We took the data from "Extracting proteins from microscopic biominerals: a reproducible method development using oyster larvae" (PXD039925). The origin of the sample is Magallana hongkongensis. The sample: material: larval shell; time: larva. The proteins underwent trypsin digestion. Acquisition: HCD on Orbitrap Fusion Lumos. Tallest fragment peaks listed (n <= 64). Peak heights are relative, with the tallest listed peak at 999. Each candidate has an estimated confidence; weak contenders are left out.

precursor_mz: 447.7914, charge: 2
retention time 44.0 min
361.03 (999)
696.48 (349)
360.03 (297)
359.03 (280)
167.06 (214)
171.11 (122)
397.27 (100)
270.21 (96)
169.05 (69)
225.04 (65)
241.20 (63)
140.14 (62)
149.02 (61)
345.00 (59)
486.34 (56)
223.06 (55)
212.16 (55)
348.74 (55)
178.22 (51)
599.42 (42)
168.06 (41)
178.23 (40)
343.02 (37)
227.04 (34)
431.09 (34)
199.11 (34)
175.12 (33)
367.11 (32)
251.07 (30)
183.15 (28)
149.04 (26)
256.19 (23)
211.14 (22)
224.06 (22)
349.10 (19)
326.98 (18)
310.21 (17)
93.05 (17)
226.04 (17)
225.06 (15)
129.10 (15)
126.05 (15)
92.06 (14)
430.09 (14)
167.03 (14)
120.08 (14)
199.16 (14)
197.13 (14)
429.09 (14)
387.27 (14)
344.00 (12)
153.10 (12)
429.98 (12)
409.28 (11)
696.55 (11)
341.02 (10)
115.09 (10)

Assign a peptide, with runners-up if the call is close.
TPPIVVLR
Confidence: 99%

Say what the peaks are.
696.48	y6
171.11	a2
397.27	y7^2+
486.34	y4
348.74	y6^2+
599.42	y5
199.11	b2
175.12	y1
310.21	internal PIV
387.27	y3
409.28	internal PIVV

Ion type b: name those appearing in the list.
b2.